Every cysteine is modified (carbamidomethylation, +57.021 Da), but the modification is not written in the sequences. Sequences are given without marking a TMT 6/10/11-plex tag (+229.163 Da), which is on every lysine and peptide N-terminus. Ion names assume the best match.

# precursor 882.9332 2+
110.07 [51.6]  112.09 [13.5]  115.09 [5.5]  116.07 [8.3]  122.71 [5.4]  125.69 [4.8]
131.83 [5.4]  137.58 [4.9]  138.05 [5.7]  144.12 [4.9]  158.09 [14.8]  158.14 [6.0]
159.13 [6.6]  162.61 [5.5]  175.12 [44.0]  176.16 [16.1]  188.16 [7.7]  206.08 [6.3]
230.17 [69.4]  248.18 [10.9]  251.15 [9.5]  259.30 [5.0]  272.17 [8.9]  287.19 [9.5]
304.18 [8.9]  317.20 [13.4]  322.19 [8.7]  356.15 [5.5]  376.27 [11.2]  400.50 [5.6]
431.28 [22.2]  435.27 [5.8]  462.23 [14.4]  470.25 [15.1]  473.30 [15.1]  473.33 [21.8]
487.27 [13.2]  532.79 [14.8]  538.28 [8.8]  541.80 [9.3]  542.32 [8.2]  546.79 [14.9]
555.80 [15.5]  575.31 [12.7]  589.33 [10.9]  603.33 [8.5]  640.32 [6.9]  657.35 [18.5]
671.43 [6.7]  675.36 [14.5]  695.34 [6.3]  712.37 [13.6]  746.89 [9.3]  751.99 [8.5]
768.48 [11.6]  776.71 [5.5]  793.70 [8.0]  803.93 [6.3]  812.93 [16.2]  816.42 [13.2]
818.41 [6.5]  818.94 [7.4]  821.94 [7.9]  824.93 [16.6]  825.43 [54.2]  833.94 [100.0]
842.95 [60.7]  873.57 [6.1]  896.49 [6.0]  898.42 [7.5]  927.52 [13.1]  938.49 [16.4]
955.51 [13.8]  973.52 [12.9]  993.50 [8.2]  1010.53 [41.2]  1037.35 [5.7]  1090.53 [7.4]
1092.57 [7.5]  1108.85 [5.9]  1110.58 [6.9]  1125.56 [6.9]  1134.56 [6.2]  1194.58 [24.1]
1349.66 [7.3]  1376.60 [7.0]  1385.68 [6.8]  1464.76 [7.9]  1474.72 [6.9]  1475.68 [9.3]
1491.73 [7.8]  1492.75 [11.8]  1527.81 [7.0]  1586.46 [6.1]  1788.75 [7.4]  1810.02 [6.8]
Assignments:
833.94 prec-H3PO4^2
230.17 cleaved tag
110.07 H immonium
175.12 y1
1010.53 y9
1194.58 y11-H3PO4
657.35 b4-H3PO4
473.30 b2
546.79 b8-H3PO4^2
158.09 y1-NH3
462.23 y4
955.51 b7-H3PO4
712.37 y6
112.09 R-NH3 immonium
317.20 b1
575.31 y5
1492.75 b12-H3PO4
746.89 b12-H3PO4^2
322.19 internal ALH
603.33 b9-H3PO4^2
993.50 y9-NH3
542.32 b3-H3PO4
1092.57 b8-H3PO4
1125.56 y10
695.34 y6-NH3
896.49 y8
435.27 internal ALHL
Match: SRS[Phospho]DNALHLASER
Conf.: 0.99
Runners-up: none
Modifications: phosphorylation on S3; Chemical formula: C66[13C]4H119N23[15N]O27P; Theoretical neutral mass: 1763.8519 Da; Intensity explained: 44%; Cleavages seen: 9 of 12; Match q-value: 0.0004; Species: Homo sapiens; Neutral mass: 1763.852 Da; Order not fixed by the main ion series: A6-L7, A10-E12

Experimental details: The sample originates from Homo sapiens. Sample conditions: material: biliary tract cancer cells; strain: KKU-055; time: 30 min; extract: Fe(III)-IMAC phosphopeptide enrichment. The peptides come from proteins digested with trypsin. Note that the instrument was Q Exactive.